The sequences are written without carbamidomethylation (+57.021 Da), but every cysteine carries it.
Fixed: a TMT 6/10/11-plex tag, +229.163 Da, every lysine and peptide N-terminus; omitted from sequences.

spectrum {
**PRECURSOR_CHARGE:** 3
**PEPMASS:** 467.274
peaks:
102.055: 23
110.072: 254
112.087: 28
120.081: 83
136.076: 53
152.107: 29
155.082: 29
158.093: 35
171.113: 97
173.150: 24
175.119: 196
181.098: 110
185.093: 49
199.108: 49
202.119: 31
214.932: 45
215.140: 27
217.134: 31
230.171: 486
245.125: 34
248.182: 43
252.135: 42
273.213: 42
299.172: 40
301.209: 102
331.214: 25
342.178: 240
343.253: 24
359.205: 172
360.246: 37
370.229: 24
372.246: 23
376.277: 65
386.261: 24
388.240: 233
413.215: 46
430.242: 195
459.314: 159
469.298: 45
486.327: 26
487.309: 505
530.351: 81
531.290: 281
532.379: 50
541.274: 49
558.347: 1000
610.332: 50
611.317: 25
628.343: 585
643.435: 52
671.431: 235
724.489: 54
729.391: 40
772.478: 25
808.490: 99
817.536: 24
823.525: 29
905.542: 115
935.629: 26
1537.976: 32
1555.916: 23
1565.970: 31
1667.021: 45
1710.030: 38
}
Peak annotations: 175.119: y_1 +R; 359.205: y_3 +PS; 430.242: y_4 +A; 531.290: y_5 +T; 628.343: y_6 +P; 729.391: y_7 +T; 301.209: b_1 +A; 388.240: b_2 +S; 487.309: b_3 +V; 558.347: b_4 +A; 671.431: b_5 +L; 772.478: b_6 +T; 158.093: y_1-NH3; 245.125: y_2-NH3; 342.178: y_3-NH3; 413.215: y_4-NH3; 610.332: y_6-H2O; 611.317: y_6-NH3; 370.229: b_2-H2O; 469.298: b_3-H2O; 273.213: a_1; 360.246: a_2; 459.314: a_3; 530.351: a_4; 643.435: a_5; 171.113: int VA; 181.098: int TP-H2O; 185.093: int PS; 199.108: int TP; 215.140: int LT; 112.087: immonium R-NH3; 230.171: whole tag
Top hit: ASVALTPTAPSR - high
PTMs: only the fixed ones | Molecular formula: C58[13C]4H107N16[15N]O19 | Protein match: Protein ITPRID2 (ITPRID2, P28290) | Location: 1151-1162 | Species: Homo sapiens | Precursor neutral mass: 1398.800 Da

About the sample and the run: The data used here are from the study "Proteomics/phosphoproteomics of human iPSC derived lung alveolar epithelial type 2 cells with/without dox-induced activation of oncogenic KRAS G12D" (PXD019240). Organism: Homo sapiens. Conditions of this sample: strain: iPSC line with NKX2-1 GFP and SFTPC tdTomato reporters; material: iPSC-derived alveolar epithelial type 2 cells; genotype: doxycycline-inducible KRAS G12D in AAVS1; extract: whole proteome; tmt mix: doxycycline vs vehicle. The proteins had been digested by trypsin. The data come from Q Exactive HF-X. These are deconvoluted peaks, so an ion of higher charge, the precursor included, can appear at its 1+ m/z.